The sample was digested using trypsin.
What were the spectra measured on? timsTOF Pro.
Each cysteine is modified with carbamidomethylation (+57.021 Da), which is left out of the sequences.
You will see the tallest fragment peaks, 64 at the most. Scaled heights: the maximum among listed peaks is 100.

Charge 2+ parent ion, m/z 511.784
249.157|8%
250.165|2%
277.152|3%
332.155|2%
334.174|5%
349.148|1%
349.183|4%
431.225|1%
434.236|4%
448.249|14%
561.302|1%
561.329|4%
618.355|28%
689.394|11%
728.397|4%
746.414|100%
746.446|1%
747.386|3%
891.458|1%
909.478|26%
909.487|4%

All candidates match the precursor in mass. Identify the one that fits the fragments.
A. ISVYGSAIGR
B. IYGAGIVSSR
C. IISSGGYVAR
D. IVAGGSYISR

(B)
Totals of matched b and y ions: 1 for A, 9 for B, 1 for C and 1 for D.

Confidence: high, 99%
Interpreted peaks: {"y8": 746.414, "y6": 618.355, "y9": 909.478, "y4": 448.249, "y7": 689.394, "a2": 249.157, "b3": 334.174, "y5": 561.329, "y3": 349.183, "y8-H2O": 728.397, "b2": 277.152, "y3-NH3": 332.155, "y9-H2O": 891.458, "y4-NH3": 431.225, "int(YGAG)": 349.148}